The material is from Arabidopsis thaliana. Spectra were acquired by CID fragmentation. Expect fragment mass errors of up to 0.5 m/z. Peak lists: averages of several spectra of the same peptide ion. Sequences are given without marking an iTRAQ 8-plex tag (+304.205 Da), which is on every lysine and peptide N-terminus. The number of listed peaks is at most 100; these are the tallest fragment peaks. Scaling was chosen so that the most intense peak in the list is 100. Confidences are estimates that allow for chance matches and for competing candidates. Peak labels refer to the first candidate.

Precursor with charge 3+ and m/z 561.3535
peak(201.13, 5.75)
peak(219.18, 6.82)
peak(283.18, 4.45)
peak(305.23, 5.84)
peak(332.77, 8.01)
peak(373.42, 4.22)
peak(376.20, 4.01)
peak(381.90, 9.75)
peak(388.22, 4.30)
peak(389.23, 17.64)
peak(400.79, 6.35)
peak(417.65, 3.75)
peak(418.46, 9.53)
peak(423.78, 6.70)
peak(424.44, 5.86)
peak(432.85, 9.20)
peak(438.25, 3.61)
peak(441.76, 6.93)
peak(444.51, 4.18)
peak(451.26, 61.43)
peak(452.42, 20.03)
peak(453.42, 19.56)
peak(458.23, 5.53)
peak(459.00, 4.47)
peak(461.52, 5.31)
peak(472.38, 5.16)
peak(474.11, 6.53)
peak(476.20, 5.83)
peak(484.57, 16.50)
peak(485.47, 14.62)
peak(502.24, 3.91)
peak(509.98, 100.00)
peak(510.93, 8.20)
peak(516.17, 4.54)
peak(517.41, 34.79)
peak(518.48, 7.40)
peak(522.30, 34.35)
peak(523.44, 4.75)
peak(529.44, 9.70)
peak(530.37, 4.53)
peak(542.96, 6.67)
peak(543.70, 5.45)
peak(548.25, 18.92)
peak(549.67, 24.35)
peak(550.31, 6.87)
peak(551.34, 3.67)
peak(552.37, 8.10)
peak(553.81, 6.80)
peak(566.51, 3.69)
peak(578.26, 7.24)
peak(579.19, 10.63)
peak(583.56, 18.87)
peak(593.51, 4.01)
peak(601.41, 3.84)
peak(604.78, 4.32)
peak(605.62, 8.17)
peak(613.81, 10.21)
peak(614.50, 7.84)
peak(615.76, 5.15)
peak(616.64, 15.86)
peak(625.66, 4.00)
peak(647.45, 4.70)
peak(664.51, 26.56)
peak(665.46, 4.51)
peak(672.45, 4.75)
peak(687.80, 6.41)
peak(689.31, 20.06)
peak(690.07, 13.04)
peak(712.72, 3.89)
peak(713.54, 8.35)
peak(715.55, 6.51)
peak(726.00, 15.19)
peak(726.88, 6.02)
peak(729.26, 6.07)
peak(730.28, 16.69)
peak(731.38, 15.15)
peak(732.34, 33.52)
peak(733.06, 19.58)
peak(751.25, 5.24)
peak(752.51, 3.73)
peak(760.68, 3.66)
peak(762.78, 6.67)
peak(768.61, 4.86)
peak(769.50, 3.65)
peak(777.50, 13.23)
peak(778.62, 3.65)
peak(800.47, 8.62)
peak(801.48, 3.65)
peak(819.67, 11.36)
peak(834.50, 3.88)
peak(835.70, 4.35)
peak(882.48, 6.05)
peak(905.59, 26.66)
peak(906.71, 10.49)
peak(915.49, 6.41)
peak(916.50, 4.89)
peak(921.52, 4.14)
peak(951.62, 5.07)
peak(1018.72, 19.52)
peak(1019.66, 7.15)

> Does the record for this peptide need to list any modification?
No reportable modification.

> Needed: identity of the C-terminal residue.
That is lysine (K).

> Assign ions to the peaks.
451.26 -> y1+ +K, 664.51 -> y3+ +VN, 332.77 -> y3++, 583.56 -> y7++, 418.46 -> b1+ +L, 517.41 -> b2+ +V, 614.50 -> b3+ +P, 1018.72 -> b6+ +YQI, 509.98 -> b6++, 616.64 -> b8++ +VN, 647.45 -> y3-NH3+, 389.23 -> b4++ or y4++, 777.50 -> y4+ or b4+, 905.59 -> y5+ or b5+, 452.42 -> y1+ isotope, 518.48 -> b2+ isotope, 665.46 -> y3+ isotope, 1019.66 -> b6+ isotope

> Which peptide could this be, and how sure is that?
LVPYQIVNK (confident)

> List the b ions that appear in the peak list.
b1, b2, b3, b6 and b8.